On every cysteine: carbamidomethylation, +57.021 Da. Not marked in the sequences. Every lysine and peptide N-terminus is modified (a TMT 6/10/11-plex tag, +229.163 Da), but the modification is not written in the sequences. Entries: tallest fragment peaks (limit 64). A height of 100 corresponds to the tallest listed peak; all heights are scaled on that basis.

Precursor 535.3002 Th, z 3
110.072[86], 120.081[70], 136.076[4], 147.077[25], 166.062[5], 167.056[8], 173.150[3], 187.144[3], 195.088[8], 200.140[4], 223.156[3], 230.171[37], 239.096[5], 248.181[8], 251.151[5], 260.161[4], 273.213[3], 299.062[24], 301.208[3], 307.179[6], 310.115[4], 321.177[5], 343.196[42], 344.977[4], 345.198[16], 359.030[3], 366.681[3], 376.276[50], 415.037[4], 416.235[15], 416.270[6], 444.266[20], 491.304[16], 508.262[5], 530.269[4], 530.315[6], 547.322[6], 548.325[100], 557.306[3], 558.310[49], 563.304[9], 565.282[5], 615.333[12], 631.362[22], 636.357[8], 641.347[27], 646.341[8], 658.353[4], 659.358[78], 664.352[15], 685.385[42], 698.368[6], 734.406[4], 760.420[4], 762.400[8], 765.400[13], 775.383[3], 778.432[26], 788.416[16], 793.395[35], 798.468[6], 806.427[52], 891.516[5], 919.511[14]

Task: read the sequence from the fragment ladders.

The precursor m/z of 535.3002 at charge 3+ translates to a neutral mass of 1602.879 Da.

y series from the C-terminal end, starting value H2O + H+ (19.018):
y1 376.276: +357.258 = K(+229.16)
y2 491.304: +115.028 = a mass that would fit D
y3 548.325: +57.021 = G
y4 685.385: +137.060 = H
y5 798.468: +113.083 = L/I
From the last y ion to the whole peptide (MH+): 805.42 = a gap, not read here

Reading the b ions from the N-terminus, with a proton (1.007) as the start:
b1 345.198: +344.191 = D with the terminal +229.16
b2 444.266: +99.068 = V
b3 558.310: +114.044 = N
b4 659.358: +101.048 = T
b5 806.427: +147.069 = F
b6 919.511: +113.084 = L/I

Result: DVNTFLHG<115.028>K, incomplete where a mass is shown. Leu and Ile weigh the same, so both are written L.

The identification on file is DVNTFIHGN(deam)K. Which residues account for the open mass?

115.028: N(deam), 115.027 by calculation
Its calculated mass is 1602.877 Da, and the precursor gives 1602.879.

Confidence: 99%
Fragment annotation: 376.28 (y1 +K); 491.30 (y2 +N(deam)); 548.33 (y3 +G); 685.39 (y4 +H); 343.20 (y4++); 798.47 (y5 +I); 345.20 (b1 +D); 444.27 (b2 +V); 558.31 (b3 +N); 659.36 (b4 +T); 806.43 (b5 +F); 919.51 (b6 +I); 641.35 (b4-H2O); 788.42 (b5-H2O); 416.27 (a2); 530.32 (a3); 631.36 (a4); 778.43 (a5); 891.52 (a6); 195.09 (int HG); 223.16 (int IH-CO); 251.15 (int IH); 310.12 (int HGN(deam)); 110.07 (immonium H); 120.08 (immonium F); 230.17 (whole tag)